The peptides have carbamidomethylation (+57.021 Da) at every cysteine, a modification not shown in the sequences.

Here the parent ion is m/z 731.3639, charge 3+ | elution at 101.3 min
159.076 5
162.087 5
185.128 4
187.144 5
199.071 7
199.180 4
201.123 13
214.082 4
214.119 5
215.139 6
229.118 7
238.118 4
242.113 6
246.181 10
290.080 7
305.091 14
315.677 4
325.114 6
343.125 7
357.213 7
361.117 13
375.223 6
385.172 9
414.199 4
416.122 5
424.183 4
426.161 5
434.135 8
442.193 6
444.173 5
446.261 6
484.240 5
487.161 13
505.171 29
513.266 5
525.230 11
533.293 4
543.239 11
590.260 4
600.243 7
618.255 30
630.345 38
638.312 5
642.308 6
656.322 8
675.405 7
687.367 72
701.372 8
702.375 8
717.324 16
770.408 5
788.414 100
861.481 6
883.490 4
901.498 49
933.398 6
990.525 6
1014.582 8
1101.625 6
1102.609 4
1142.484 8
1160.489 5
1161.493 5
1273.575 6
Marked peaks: {"246.181": "y2", "375.223": "y3", "446.261": "y4", "533.293": "y5", "630.345": "y6", "315.677": "y6^2", "687.367": "y7", "788.414": "y8", "901.498": "y9", "1014.582": "y10", "305.091": "b3", "434.135": "b4", "505.171": "b5", "618.255": "b6", "717.324": "b7", "933.398": "b9", "357.213": "y3-H2O", "770.408": "y8-H2O", "883.490": "y9-H2O", "416.122": "b4-H2O", "487.161": "b5-H2O", "600.243": "b6-H2O", "1160.489": "b12-H2O", "1273.575": "b13-H2O", "590.260": "a6", "159.076": "int. TG", "185.128": "int. AI", "187.144": "int. IT-CO", "201.123": "int. SL", "215.139": "int. IT", "229.118": "int. EV", "242.113": "int. GPS", "290.080": "int. CE", "361.117": "int. CEA", "385.172": "int. PSAE", "484.240": "int. PSAEV", "1161.493": "b12-H2O M+1"}
Candidate sequences:
1) SGCEAIVDTGTSLITGPSAEVK (0.99)
Mods: only the fixed ones; Calculated monoisotopic mass: 2191.0678 Da; Precursor mass error: +0.9 ppm; Share of listed intensity explained: 77%; Protein: Cathepsin D (ctsd, A0A8C4I4Q0); Protein positions: 277-298; Precursor neutral mass: 2191.070 Da; Order taken from the database: S1-C3, D8-T9, G10-S12, V21-K22

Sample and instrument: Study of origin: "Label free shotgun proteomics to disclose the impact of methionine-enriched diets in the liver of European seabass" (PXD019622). Derived from Dicentrarchus labrax. The sample: material: liver; time: 85 days of feeding. The sample was digested using trypsin. These spectra were measured on Q Exactive.